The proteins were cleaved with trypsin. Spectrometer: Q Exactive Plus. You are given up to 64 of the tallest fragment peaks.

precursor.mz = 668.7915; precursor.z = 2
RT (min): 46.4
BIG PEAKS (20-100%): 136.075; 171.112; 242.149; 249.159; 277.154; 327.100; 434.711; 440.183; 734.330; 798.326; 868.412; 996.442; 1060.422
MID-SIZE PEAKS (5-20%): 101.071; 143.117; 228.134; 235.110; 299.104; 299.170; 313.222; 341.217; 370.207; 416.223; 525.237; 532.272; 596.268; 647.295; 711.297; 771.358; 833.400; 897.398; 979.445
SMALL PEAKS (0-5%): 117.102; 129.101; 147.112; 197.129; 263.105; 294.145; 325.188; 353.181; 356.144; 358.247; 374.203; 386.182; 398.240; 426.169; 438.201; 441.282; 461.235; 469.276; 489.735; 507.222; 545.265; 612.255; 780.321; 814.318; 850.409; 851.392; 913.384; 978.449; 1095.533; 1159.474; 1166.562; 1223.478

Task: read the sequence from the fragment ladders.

For the precursor at m/z 668.7915 in charge state 2+, the neutral mass is 1335.568 Da.

Here is the y series, read from the C-terminus and starting from water plus a proton (19.018):
y1 147.112: +128.094 = K
y2 294.145: +147.033 = M(+15.99)
y4 438.201: +144.056 = possibly G + S (order not shown)
y5 525.237: +87.036 = S
y6 596.268: +71.031 = A
y7 711.297: +115.029 = D
y8 798.326: +87.029 = S
y9 897.398: +99.072 = V
y10 1060.422: +163.024 = M(+31.99)
y11 1223.478: +163.056 = Y
Interval from the last y ion to the full peptide (MH+): 113.10 = L/I

b series, N-terminal end first, starting from the mass of a proton (1.007):
b2 277.154: +276.147 = possibly L/I + Y (order not shown)
b3 440.183: +163.029 = M(+31.99)

These steps get as far as LYM(diox)VSDAS[144.056 Da]M(ox)K, leaving the gaps open. L stands for leucine or isoleucine, which have the same mass.

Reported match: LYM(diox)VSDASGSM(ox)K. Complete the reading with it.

GS accounts for the 144.056 gap (calc. 144.053).
Peptide mass: 1335.569 Da (calculated).

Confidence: good, 90%
What each peak is: 129.101 y1-H2O; 136.075 immonium Y; 147.112 y1; 249.159 a2; 277.154 b2; 294.145 y2; 374.203 y4-CH4SO; 426.169 YM(diox)V internal; 438.201 y4; 440.183 b3; 461.235 y5-CH4SO; 507.222 y5-H2O; 525.237 y5; 532.272 y6-CH4SO; 596.268 y6; 612.255 y11^2; 647.295 y7-CH4SO; 711.297 y7; 734.330 y8-CH4SO; 780.321 y8-H2O; 798.326 y8; 833.400 y9-CH4SO; 897.398 y9; 1060.422 y10; 1223.478 y11